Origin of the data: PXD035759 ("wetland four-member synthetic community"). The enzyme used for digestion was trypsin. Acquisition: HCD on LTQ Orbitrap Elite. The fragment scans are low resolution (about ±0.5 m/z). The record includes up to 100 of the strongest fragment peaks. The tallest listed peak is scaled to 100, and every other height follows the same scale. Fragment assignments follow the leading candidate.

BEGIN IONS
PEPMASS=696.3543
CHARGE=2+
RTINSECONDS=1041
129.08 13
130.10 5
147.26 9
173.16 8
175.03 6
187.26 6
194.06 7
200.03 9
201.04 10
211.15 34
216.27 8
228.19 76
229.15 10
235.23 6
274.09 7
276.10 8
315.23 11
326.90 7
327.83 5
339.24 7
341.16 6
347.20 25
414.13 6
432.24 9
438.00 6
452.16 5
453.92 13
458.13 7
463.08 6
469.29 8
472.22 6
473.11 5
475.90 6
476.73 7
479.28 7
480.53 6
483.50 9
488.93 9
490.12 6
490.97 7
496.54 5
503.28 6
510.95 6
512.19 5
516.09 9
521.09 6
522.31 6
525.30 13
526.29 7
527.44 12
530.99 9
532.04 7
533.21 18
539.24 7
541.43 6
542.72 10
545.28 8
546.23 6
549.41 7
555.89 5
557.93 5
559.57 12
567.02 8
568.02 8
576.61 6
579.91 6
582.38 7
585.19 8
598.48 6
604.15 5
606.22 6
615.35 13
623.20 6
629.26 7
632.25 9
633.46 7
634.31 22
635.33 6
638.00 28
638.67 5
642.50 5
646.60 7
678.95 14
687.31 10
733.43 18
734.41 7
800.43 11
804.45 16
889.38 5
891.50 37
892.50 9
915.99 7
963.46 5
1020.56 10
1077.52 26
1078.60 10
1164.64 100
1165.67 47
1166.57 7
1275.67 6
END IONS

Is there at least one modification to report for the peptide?
Modifications to report: none.

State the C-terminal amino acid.
Lysine [K].

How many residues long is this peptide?
Length: 14 residues.

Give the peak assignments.
ion	m/z
y1 +K	147.26
y2 +E	276.10
y3 +A	347.20
y5 +SV	533.21
y6 +T	634.31
y7 +V	733.43
y8 +A	804.45
y9 +S	891.50
y10 +E	1020.56
y11 +G	1077.52
y11^2	539.24
y12 +S	1164.64
b2 +VQ	228.19
b3 +S	315.23
y1-H2O	129.08
y13-NH3	1275.67
y13-H2O^2	638.00
b2-NH3	211.15
a2	200.03
prec-H2O^2	687.31
y6 isotope	635.33
y7 isotope	734.41
y9 isotope	892.50
y11 isotope	1078.60
y12 isotope	1165.67

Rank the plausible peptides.
VQSGESAVTSVAEK
Certainty: almost certain, 99%